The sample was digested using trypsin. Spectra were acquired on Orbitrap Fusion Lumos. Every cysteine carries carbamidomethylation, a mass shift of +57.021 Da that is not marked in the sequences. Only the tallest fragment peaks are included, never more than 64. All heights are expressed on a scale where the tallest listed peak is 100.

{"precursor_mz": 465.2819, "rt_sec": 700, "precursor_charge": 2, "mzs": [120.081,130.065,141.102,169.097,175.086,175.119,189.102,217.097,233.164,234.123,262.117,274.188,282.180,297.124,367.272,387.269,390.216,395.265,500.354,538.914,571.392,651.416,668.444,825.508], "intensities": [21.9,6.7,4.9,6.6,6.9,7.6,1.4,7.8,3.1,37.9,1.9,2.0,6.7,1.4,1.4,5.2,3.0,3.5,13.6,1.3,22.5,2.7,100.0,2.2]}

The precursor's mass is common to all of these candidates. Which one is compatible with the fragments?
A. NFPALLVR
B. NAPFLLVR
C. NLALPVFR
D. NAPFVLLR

A
The counts of b and y ions that match are 7 for A, 4 for B, 1 for C and 2 for D.

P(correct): 0.99
Assignments:
668.444 → y6
234.123 → a2
571.392 → y5
120.081 → immonium F
500.354 → y4
175.119 → y1
282.180 → int(PAL)
169.097 → int(PA)
387.269 → y3
141.102 → int(PA-CO)
395.265 → int(PALL)
651.416 → y6-NH3
274.188 → y2
262.117 → b2